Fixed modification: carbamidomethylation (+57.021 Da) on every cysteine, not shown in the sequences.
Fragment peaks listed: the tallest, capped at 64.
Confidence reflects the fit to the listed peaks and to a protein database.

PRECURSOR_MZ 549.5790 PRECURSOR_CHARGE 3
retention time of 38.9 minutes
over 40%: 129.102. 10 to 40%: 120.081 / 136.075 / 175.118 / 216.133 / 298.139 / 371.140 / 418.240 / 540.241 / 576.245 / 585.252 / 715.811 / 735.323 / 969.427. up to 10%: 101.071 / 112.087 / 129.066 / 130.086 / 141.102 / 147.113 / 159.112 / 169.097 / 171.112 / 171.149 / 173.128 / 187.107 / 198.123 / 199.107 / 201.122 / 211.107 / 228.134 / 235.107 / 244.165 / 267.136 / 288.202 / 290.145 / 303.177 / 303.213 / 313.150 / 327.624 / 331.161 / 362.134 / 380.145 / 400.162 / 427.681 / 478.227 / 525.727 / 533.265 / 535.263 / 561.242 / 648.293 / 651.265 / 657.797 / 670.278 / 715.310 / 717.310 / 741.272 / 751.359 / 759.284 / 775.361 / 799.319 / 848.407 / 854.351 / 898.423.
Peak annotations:
| m/z | ion |
|---|---|
| 147.113 | y1 |
| 303.213 | y2 |
| 418.240 | y3 |
| 533.265 | y4 |
| 267.136 | y4(2+) |
| 648.293 | y5 |
| 735.323 | y6 |
| 848.407 | y7 |
| 585.252 | y10(2+) |
| 216.133 | b2 |
| 331.161 | b3 |
| 478.227 | b4 |
| 799.319 | b7 |
| 400.162 | b7(2+) |
| 129.102 | y1-H2O |
| 130.086 | y1-NH3 |
| 717.310 | y6-H2O |
| 576.245 | y10-H2O(2+) |
| 198.123 | b2-H2O |
| 199.107 | b2-NH3 |
| 313.150 | b3-H2O |
| 112.087 | immonium R-NH3 |
| 120.081 | immonium F |
Best candidate: SKDFPAEISDDDRK and an aluminium ion in place of three protons (+23.958 Da), position not fixed by the fragments - 90%
Source protein: Uncharacterized protein (AWC38_SpisGene4534, A0A2B4SQ90)
Species: Stylophora pistillata
Neutral mass: 1645.715 Da

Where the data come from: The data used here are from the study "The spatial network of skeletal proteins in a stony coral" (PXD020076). Sample source (organism): Stylophora pistillata. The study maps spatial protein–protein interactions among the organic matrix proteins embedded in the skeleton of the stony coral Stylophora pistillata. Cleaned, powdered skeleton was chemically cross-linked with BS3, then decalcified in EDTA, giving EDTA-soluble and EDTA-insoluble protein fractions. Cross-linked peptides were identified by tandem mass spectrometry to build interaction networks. Recorded for this sample: material: skeleton (cleaned skeletal powder); treatment: BS3 cross-linking; extract: EDTA-insoluble skeletal organic matrix. The protease used was trypsin. Run on Q Exactive HF.